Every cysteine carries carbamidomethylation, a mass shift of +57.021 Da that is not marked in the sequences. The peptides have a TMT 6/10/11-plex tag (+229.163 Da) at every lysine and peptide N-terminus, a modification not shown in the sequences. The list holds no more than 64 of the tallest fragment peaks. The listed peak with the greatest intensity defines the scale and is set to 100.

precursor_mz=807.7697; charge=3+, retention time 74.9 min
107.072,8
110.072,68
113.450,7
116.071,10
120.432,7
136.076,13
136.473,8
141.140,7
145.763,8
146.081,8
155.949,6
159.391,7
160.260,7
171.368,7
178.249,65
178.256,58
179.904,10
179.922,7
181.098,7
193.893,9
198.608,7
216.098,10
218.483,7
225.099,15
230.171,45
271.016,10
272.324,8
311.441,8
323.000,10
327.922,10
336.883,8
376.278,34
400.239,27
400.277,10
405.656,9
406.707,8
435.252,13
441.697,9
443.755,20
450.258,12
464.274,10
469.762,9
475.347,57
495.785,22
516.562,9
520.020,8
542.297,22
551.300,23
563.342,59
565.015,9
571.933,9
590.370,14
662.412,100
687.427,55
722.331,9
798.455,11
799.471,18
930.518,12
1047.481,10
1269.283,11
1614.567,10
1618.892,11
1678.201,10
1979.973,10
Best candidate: GYLVHSSQVYQNEPDVK
Confidence in the match: high
PTMs: only the fixed ones; Chemical formula: C103[13C]8H171N25[15N]2O33; Monoisotopic mass: 2420.2742 Da; Cleavages seen: 11 of 16; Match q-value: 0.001; Protein's organism: Desulfitobacterium hafniense; Observed mass: 2420.287 Da; Stretches of unproven order: G1-Y2, S7-Q8, V9-Q11, N12-E13
Fragment assignments: 662.412 [b4], 110.072 [immonium H], 563.342 [b3], 475.347 [y2], 687.427 [y4], 230.171 [intact tag], 376.278 [y1], 400.239 [b5(2+)], 551.300 [b8(2+)], 542.297 [b8-H2O(2+)], 443.755 [b6(2+)], 799.471 [b5], 225.099 [internal HS], 590.370 [y3], 136.076 [immonium Y], 930.518 [y6], 450.258 [b2], 798.455 [y5-H2O], 216.098 [internal SQ]

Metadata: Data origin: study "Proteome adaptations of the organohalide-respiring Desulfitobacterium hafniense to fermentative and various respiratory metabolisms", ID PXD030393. The biological material was derived from Desulfitobacterium hafniense DCB-2. Conditions of this sample: strain: DCB-2; material: cells; extract: OFF-Gel peptide fraction; fraction: 05. Enzyme: trypsin. Fragmentation was carried out by HCD, with Orbitrap Fusion Lumos as the instrument.